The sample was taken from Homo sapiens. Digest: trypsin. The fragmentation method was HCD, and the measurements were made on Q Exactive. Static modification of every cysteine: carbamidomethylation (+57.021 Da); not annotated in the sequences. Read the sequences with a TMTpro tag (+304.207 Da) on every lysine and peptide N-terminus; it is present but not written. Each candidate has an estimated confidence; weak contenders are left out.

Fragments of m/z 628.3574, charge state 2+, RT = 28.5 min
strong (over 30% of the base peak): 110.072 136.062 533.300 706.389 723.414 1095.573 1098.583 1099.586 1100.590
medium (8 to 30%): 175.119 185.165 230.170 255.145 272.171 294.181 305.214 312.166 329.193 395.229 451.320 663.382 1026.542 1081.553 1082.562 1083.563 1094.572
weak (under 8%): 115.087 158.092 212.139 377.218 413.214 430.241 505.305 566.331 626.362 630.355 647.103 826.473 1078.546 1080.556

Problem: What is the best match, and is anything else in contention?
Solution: {"GGNPPVTGPR": 0.99}

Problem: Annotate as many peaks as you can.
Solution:
533.300 b3
723.414 y7
706.389 y7-NH3
175.119 y1
255.145 y2-NH3
294.181 internal PPV
329.193 y3
395.229 internal PPVT
312.166 y3-NH3
272.171 y2
305.214 tag ion
430.241 y4
413.214 y4-NH3
630.355 b4
158.092 y1-NH3
505.305 a3
626.362 y6
826.473 b6

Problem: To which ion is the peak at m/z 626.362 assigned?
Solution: The signal at m/z 626.362 is annotated y6: the last 6 residues (PVTGPR), charge 1+.

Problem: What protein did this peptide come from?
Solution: DNA-directed RNA polymerase I subunit RPA34 (POLR1G, O15446), residues 153 to 162.